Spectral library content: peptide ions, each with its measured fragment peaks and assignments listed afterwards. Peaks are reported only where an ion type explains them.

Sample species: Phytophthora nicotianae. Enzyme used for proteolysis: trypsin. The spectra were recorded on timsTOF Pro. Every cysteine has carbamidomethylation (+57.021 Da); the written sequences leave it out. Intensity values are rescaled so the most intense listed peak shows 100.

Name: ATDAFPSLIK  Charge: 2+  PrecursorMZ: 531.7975
270.111 [4%] (b3-H2O)
288.121 [4%] (b3)
359.158 [6%] (b4)
460.314 [5%] (y4)
522.798 [3%] (precursor-H2O^2+)
557.370 [74%] (y5)
704.437 [43%] (y6)
775.474 [44%] (y7)
890.502 [100%] (y8)
991.544 [4%] (y9)
Match confidence: confident, 99%

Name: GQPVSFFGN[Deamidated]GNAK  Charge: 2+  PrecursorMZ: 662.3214
382.206 [2%] (b4)
389.218 [1%] (y4)
504.248 [2%] (y5)
560.779 [2%] (y11-H2O^2+)
561.274 [9%] (y11-NH3^2+)
616.304 [1%] (b6)
708.333 [10%] (y7)
763.386 [1%] (b7)
855.397 [9%] (y8)
942.437 [30%] (y9)
1041.515 [7%] (y10)
1120.552 [1%] (y11-H2O)
1138.555 [100%] (y11)
1323.630 [2%] (precursor)
Match confidence: confident, 98%